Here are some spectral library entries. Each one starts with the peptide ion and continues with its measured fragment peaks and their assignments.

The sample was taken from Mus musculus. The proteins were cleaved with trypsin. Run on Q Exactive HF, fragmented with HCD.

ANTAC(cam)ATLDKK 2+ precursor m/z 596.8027
84.081 Th / 51.7 K-NH3 immonium | 102.055 Th / 16.0 | 110.071 Th / 49.0 | 115.053 Th / 14.0
120.106 Th / 14.5 | 129.103 Th / 95.1 y1-H2O | 130.087 Th / 38.2 y1-NH3 | 131.570 Th / 15.5
141.881 Th / 15.6 | 147.113 Th / 44.7 y1 | 166.062 Th / 22.8 | 166.439 Th / 14.3
169.061 Th / 25.0 b2-NH3 | 169.096 Th / 18.9 | 186.087 Th / 60.5 b2 | 195.087 Th / 24.8
212.411 Th / 30.2 | 223.156 Th / 20.6 | 244.689 Th / 17.9 | 251.149 Th / 32.3
269.125 Th / 65.6 b3-H2O | 274.526 Th / 15.3 | 275.208 Th / 84.3 y2 | 287.134 Th / 54.4 b3
303.218 Th / 19.8 | 303.954 Th / 24.5 | 319.559 Th / 17.4 | 340.162 Th / 20.5 b4-H2O
453.738 Th / 17.5 y8++ | 472.769 Th / 52.4 | 495.255 Th / 24.1 y9-H2O++ | 504.264 Th / 36.8 y9++
541.302 Th / 34.9 | 567.298 Th / 15.0 | 587.293 Th / 23.9 | 587.795 Th / 30.0 p-H2O++
604.367 Th / 37.6 y5 | 653.405 Th / 15.1 | 675.401 Th / 39.3 y6 | 807.470 Th / 36.5
827.444 Th / 25.0 | 835.438 Th / 100.0 y7 | 906.465 Th / 50.4 y8 | 944.526 Th / 80.1
958.168 Th / 15.7 | 977.496 Th / 19.5 | 994.560 Th / 19.0 | 1007.530 Th / 41.6 y9
1051.821 Th / 19.1 | 1129.239 Th / 18.4
Certainty: 0.99

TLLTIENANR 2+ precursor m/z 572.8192
79.594 Th / 1.7 | 84.045 Th / 1.7 E-H2O immonium | 84.081 Th / 1.4 | 86.097 Th / 24.7 L/I immonium
90.821 Th / 1.8 | 90.827 Th / 1.9 | 101.071 Th / 4.8 | 103.385 Th / 1.5
120.081 Th / 1.2 | 123.131 Th / 1.1 | 129.102 Th / 2.3 | 133.043 Th / 1.3
142.123 Th / 3.1 | 143.118 Th / 2.4 | 158.091 Th / 1.9 y1-NH3 | 169.133 Th / 1.8
175.118 Th / 7.6 y1 | 187.144 Th / 100.0 a2 | 197.128 Th / 2.5 b2-H2O | 201.124 Th / 1.5
212.432 Th / 2.3 | 212.454 Th / 1.1 | 215.115 Th / 2.2 | 215.121 Th / 1.3
215.139 Th / 70.3 b2 | 215.885 Th / 1.1 | 227.175 Th / 1.2 int(LL) | 272.135 Th / 2.1 y2-NH3
280.164 Th / 1.1 | 283.202 Th / 1.6 | 289.163 Th / 2.8 y2 | 298.176 Th / 2.3
303.957 Th / 1.9 | 310.212 Th / 4.7 b3-H2O | 328.221 Th / 6.4 b3 | 356.530 Th / 1.2
357.249 Th / 1.4 | 358.248 Th / 1.7 | 360.199 Th / 3.4 y3 | 393.246 Th / 1.6
411.259 Th / 9.1 b4-H2O | 429.270 Th / 3.8 b4 | 440.300 Th / 2.1 | 456.751 Th / 3.1 y8-H2O++
457.214 Th / 2.3 y4-NH3 | 471.194 Th / 1.3 | 474.241 Th / 16.2 y4 | 513.286 Th / 1.8 y9-H2O++
559.374 Th / 1.3 | 585.275 Th / 1.8 y5-H2O | 586.258 Th / 2.1 y5-NH3 | 603.283 Th / 27.8 y5
614.248 Th / 1.3 | 703.316 Th / 1.2 | 716.367 Th / 31.9 y6 | 773.393 Th / 1.5
800.392 Th / 3.4 y7-NH3 | 817.416 Th / 57.3 y7 | 827.398 Th / 1.3 | 871.749 Th / 1.1
912.485 Th / 4.3 y8-H2O | 913.473 Th / 2.3 y8-NH3 | 930.500 Th / 44.1 y8 | 1096.769 Th / 1.2
Certainty: 0.99

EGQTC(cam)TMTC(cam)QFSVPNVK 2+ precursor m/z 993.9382
147.113 Th / 2.6 y1 | 169.060 Th / 3.1 b2-H2O | 186.087 Th / 5.1 int(GQ) | 212.103 Th / 11.6 int(PN)
246.181 Th / 6.6 y2 | 262.085 Th / 2.9 int(TC(cam)) | 269.125 Th / 1.7 | 287.135 Th / 2.4 a3
297.119 Th / 9.6 b3-H2O | 303.960 Th / 1.7 | 311.172 Th / 12.1 int(VPN) | 315.130 Th / 5.1 b3
343.197 Th / 2.8 y3-NH3 | 353.145 Th / 1.6 | 360.223 Th / 2.6 y3 | 363.129 Th / 1.8
370.171 Th / 2.0 | 380.156 Th / 4.0 | 381.141 Th / 2.8 | 390.142 Th / 1.8 int(QTC(cam))
397.185 Th / 2.1 | 398.166 Th / 11.5 b4-H2O | 415.191 Th / 1.6 | 416.178 Th / 4.7 b4
439.264 Th / 2.1 y4-H2O | 440.251 Th / 4.4 y4-NH3 | 457.276 Th / 100.0 y4 | 494.173 Th / 1.7 int(TC(cam)TM)
537.211 Th / 1.6 int(TC(cam)QF) | 540.186 Th / 2.3 | 550.219 Th / 2.6 | 556.346 Th / 9.0 y5
558.199 Th / 2.2 b5-H2O | 568.235 Th / 3.4 | 576.207 Th / 1.7 b5 | 641.234 Th / 2.6
643.379 Th / 10.4 y6 | 659.244 Th / 3.6 b6-H2O | 705.302 Th / 1.6 | 772.274 Th / 3.3
790.294 Th / 2.0 b7-H2O | 790.443 Th / 5.8 y7 | 873.320 Th / 1.6 | 891.329 Th / 2.1 b8-H2O
901.480 Th / 1.6 y8-NH3 | 912.497 Th / 1.6 | 916.515 Th / 1.5 | 918.500 Th / 3.8 y8
937.382 Th / 2.1 | 984.507 Th / 1.5 | 1078.537 Th / 10.0 y9 | 1098.405 Th / 1.5
1179.587 Th / 16.0 y10 | 1181.583 Th / 2.1 | 1309.475 Th / 1.6 | 1310.626 Th / 10.4 y11
1326.496 Th / 2.0 b11-H2O | 1327.483 Th / 1.9 b11-NH3 | 1344.483 Th / 2.1 b11 | 1411.665 Th / 11.7 y12
1413.651 Th / 3.2 | 1571.712 Th / 6.3 y13 | 1672.768 Th / 4.3 y14 | 1673.734 Th / 2.6
Certainty: 0.99